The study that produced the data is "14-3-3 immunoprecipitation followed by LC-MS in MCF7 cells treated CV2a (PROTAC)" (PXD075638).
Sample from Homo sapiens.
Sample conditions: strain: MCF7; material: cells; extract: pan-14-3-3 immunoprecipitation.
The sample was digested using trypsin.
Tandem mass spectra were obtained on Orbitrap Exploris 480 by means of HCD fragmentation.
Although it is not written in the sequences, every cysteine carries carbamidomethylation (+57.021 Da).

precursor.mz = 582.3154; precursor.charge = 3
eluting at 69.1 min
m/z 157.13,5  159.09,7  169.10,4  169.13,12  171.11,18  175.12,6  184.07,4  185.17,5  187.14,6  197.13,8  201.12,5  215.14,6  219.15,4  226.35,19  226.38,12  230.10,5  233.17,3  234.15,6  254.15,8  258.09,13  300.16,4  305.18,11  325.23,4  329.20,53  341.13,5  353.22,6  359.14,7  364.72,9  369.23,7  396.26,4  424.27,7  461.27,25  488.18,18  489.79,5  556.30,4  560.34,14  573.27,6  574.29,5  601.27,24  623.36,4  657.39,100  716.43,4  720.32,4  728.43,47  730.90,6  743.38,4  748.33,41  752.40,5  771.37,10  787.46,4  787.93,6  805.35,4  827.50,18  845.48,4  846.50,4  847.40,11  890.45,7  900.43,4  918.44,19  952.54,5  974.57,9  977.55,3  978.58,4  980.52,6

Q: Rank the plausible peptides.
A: {"GLPCTELFVAPVGVASK": 0.99}

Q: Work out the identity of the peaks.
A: y7 = 657.39, y7++ = 329.20, y8 = 728.43, internal PCTELF = 748.33, y5 = 461.27, internal PCTEL = 601.27, b8 = 918.44, y9 = 827.50, b2 = 171.11, internal PCTE = 488.18, y6 = 560.34, internal PC = 258.09, internal PV-CO = 169.13, y3 = 305.18, b7 = 771.37, y10 = 974.57, y8++ = 364.72, internal PV = 197.13, internal PVG = 254.15, internal PCT = 359.14, a8 = 890.45, internal PVGV = 353.22, y2 = 234.15, internal PC-CO = 230.10, internal PCT-H2O = 341.13, internal AP = 169.10, b8-H2O = 900.43, a7 = 743.38

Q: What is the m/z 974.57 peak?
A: m/z 974.57, ion y10, the last 10 residues (FVAPVGVASK), charge 1+.

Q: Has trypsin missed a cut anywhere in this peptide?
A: Missed sites: 0.

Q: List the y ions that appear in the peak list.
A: y2, y3, y5, y6, y7, y8, y9 and y10.